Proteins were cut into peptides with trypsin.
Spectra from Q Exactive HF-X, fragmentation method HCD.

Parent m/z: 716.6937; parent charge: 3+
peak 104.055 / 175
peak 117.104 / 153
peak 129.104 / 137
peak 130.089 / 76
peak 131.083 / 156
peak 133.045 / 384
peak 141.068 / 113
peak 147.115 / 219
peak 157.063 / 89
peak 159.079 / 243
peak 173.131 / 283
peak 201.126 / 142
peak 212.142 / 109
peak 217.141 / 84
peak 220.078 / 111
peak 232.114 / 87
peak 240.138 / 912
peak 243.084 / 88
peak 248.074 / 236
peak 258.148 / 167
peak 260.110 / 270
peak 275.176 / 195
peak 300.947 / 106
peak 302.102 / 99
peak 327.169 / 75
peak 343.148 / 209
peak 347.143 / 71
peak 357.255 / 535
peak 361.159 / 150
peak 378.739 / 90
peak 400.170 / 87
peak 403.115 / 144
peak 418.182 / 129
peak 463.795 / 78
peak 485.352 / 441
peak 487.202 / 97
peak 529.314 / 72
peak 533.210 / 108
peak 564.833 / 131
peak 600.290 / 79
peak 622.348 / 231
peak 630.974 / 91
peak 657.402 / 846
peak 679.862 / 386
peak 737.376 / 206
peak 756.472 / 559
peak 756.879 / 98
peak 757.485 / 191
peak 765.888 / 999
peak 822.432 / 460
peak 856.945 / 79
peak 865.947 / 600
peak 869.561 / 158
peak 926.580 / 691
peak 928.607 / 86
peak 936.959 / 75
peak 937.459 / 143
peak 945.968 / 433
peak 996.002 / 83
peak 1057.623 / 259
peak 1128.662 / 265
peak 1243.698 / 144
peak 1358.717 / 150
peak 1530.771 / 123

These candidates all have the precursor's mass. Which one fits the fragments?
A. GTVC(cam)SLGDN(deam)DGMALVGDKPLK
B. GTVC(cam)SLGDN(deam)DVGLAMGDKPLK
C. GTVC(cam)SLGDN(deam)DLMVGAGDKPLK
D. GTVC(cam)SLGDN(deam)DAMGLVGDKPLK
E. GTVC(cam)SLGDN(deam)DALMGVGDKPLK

(D)
Ion types: b and y; matched: 21 for A, 18 for B, 18 for C, 25 for D and 22 for E.

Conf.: 99%
Fragment assignments: y1 at 147.115, y3 at 357.255, y4 at 485.352, y6 at 657.402, y7 at 756.472, y7++ at 378.739, y8 at 869.561, y9 at 926.580, y9++ at 463.795, y10 at 1057.623, y10++ at 529.314, y11 at 1128.662, y11++ at 564.833, y12 at 1243.698, y12++ at 622.348, y13 at 1358.717, y13++ at 679.862, y14++ at 737.376, y15 at 1530.771, y15++ at 765.888, y16++ at 822.432, y17++ at 865.947, y18++ at 945.968, y18+++ at 630.974, b2 at 159.079, b3 at 258.148, b4 at 418.182, y1-H2O at 129.104, y1-NH3 at 130.089, y15-H2O++ at 756.879, y17-H2O++ at 856.945, y18-H2O++ at 936.959, y18-NH3++ at 937.459, b2-H2O at 141.068, b3-H2O at 240.138, b4-H2O at 400.170, b5-H2O at 487.202, b6-H2O at 600.290, a2 at 131.083, int(TV-CO) at 173.131, int(TV) at 201.126, int(C(cam)S-CO) at 220.078, int(VC(cam)-CO) at 232.114, int(C(cam)S) at 248.074, int(VC(cam)) at 260.110, int(N(deam)DA) at 302.102, int(TVC(cam)-H2O) at 343.148, int(VC(cam)S) at 347.143, int(TVC(cam)) at 361.159, int(GDN(deam)D) at 403.115, M immonium at 104.055, C(cam) immonium at 133.045